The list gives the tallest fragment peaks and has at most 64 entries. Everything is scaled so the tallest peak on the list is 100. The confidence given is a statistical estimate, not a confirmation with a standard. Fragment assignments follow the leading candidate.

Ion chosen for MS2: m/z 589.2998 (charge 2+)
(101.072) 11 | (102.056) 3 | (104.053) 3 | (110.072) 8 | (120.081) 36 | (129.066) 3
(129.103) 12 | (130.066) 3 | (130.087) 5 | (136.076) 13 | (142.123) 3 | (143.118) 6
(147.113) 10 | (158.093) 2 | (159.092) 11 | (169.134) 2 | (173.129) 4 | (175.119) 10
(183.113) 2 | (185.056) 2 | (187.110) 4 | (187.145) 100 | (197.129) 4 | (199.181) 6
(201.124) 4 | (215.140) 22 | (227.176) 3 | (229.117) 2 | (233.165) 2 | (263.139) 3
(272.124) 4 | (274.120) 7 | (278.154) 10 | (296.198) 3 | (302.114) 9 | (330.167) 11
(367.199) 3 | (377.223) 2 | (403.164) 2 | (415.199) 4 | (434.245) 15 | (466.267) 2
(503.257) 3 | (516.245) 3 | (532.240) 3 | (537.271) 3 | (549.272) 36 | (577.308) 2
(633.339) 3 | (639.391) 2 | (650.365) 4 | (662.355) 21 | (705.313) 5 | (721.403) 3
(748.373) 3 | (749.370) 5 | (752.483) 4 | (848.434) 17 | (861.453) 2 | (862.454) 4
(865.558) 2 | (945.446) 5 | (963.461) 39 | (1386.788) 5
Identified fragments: y1 +K at 147.113, y2 +M at 278.154, y3 +V at 377.223, y4 +G at 434.245, y5 +N[+0.9840] at 549.272, y6 +L at 662.355, y7 +W at 848.434, y8 +D at 963.461, b2 +TL at 215.140, b3 +D at 330.167, b4 +W at 516.245, y1-H2O at 129.103, y1-NH3 at 130.087, y5-NH3 at 532.240, y8-H2O at 945.446, b2-H2O at 197.129, a2 at 187.145, LD-CO internal at 201.124, LD internal at 229.117, N[+0.9840]GV internal at 272.124, DW-CO internal at 274.120, DW internal at 302.114, N[+0.9840]GVM internal at 403.164, LDW internal at 415.199, Imm-M at 104.053, Imm-W at 159.092
Best candidate: TLDWLN[+0.9840]GVMK [very high, 99%]
Elemental formula: C53H84N12O16S
Theoretical neutral mass: 1176.5849 Da
Error: +0.1 ppm
Share of listed intensity explained: 66%
From protein: Ubiquitin-like 1-activating enzyme E1A (Tb09.211.3610, Q38DE8)
Precursor neutral mass: 1176.585 Da
Order not shown by the fragments: T1-L2

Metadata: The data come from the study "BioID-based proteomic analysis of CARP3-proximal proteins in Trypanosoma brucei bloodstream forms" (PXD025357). Derived from Trypanosoma brucei. Proteolytic enzyme: trypsin. Mass spectrometer used: Q Exactive. Multiply charged fragments may be listed at their singly charged m/z, since the data were charge-deconvoluted.